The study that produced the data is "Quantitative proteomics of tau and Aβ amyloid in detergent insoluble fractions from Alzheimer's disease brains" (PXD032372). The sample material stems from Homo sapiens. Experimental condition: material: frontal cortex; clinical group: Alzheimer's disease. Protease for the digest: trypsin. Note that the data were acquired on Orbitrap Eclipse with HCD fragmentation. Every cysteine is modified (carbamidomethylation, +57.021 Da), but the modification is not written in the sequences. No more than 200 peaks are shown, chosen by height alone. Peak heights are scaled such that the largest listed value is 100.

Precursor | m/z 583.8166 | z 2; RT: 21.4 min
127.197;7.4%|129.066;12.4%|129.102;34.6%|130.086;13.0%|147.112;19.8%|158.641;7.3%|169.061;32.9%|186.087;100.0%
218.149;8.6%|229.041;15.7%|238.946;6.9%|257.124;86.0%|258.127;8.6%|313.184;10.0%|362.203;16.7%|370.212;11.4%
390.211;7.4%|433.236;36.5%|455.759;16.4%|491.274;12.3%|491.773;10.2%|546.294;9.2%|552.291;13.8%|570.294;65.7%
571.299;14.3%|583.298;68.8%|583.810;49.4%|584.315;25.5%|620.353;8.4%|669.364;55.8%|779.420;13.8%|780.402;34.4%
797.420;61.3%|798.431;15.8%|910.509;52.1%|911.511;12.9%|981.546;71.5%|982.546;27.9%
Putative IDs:
1) GQALQVHAGSAK	0.99
Modified residues: none
Chemical formula: C49H83N17O16
Precursor mass error: -1.5 ppm
Bond coverage: 9 of 11
Protein: Peroxisomal 2,4-dienoyl-CoA reductase [(3E)-enoyl-CoA-producing] (DECR2, Q9NUI1)
Location: 171-182
Neutral mass: 1165.619 Da
Ion assignments: 129.066 is internal AG; 129.102 is y1-H2O; 130.086 is y1-NH3; 147.112 is y1; 169.061 is b2-NH3; 186.087 is b2; 218.149 is y2; 257.124 is b3; 258.127 is b3+i; 313.184 is internal QAL; 362.203 is y4; 370.212 is b4; 390.211 is y8-H2O^2; 433.236 is y5; 455.759 is y9^2; 491.274 is y10^2; 491.773 is y10^2+i; 546.294 is y11-H2O^2; 552.291 is y6-H2O; 570.294 is y6; 571.299 is y6+i; 669.364 is y7; 779.420 is y8-H2O; 780.402 is y8-NH3; 797.420 is y8; 910.509 is y9; 911.511 is y9+i; 981.546 is y10; 982.546 is y10+i